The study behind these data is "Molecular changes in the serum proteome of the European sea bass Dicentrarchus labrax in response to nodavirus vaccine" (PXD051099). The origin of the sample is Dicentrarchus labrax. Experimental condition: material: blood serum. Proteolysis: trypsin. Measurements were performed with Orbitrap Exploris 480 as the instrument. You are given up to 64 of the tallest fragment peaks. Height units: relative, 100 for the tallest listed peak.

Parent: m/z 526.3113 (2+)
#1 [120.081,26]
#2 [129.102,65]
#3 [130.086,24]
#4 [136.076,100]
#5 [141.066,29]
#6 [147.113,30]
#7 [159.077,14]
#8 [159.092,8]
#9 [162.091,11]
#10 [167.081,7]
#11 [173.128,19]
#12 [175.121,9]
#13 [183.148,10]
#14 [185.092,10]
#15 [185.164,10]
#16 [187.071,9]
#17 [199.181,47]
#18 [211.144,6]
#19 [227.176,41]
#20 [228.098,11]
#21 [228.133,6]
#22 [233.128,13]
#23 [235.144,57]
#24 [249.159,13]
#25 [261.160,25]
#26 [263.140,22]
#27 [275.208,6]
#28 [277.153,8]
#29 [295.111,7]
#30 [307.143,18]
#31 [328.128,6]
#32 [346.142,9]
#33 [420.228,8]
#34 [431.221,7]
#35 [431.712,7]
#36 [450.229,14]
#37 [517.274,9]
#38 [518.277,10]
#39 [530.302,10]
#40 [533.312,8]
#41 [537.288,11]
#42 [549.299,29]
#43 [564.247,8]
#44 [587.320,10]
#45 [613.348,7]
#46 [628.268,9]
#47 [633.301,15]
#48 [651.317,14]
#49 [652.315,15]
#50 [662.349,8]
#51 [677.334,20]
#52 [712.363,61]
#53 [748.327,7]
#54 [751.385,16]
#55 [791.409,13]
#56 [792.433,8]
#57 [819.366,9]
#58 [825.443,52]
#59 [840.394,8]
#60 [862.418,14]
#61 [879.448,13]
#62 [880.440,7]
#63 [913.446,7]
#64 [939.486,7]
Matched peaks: 136.076 -> imm(Y); 175.121 -> y1; 199.181 -> a2; 227.176 -> b2; 450.229 -> y4; 549.299 -> y5; 712.363 -> y6; 825.443 -> y7
Suggested sequence: LLIYVTSSR
Probability: 0.99
Modified residues: none
Molecular formula: C48H82N12O14
Intensity explained: 32%
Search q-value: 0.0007
Protein match: Ig-like domain-containing protein (A0A8C4DMD7)
Position in protein: 65-73